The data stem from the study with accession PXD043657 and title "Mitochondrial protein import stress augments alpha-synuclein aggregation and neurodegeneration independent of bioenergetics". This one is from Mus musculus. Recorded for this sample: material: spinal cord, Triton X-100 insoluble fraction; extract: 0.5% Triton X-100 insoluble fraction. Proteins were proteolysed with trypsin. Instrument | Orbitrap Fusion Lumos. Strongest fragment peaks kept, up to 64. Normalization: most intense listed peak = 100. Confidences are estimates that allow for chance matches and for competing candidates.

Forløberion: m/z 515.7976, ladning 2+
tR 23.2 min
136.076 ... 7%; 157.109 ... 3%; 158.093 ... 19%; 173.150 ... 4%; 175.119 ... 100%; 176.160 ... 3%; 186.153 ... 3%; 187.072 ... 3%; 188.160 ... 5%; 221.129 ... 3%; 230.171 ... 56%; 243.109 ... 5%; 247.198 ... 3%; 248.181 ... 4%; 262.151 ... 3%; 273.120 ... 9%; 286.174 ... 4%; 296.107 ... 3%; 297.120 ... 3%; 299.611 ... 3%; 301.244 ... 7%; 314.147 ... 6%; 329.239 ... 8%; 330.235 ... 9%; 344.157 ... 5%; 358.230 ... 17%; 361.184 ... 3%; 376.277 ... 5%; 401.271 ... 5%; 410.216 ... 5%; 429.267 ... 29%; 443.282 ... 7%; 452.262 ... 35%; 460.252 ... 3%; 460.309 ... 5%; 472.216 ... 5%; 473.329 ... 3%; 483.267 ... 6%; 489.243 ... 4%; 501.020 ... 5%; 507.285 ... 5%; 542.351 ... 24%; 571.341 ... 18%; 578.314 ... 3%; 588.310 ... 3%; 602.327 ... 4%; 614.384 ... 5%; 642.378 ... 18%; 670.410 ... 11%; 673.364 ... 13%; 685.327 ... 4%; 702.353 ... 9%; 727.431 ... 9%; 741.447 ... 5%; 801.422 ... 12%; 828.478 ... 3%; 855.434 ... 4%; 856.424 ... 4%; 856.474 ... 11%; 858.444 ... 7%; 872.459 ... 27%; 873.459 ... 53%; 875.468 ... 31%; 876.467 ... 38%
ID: (+229.16)-VNQAVDR
Chance of being right: 90%
Alternatives: n/a
Mods: a TMT 6/10/11-plex tag on the N-terminus
Elemental formula: C40[13C]4H76N13[15N]O14
Monoisotopic mass: 1029.5770 Da
Precursor mass error: +3.5 ppm
Protein's organism: Mus musculus
Neutral mass: 1029.581 Da
Annotation: y1 = 175.119; intact tag = 230.171; y1-17 = 158.093; b3 = 571.341; b4 = 642.378; b6 = 856.474; y6 = 702.353; y2-17 = 273.120; b1 = 329.239; b2 = 443.282; a1 = 301.244; NQA internal = 314.147; b5 = 741.447; a4 = 614.384; precursor-17^2+ = 507.285; y6-17 = 685.327; a6 = 828.478; y1-18 = 157.109; y5 = 588.310; y4 = 460.252
Likely co-fragmented peptide: (+229.16)-QALQGER, 2+, precursor 515.80. Ions: y3 = 361.184; b2 = 429.267; y4 = 489.243; b3 = 542.351; y5 = 602.327; b4 = 670.410; y6 = 673.364; b5 = 727.431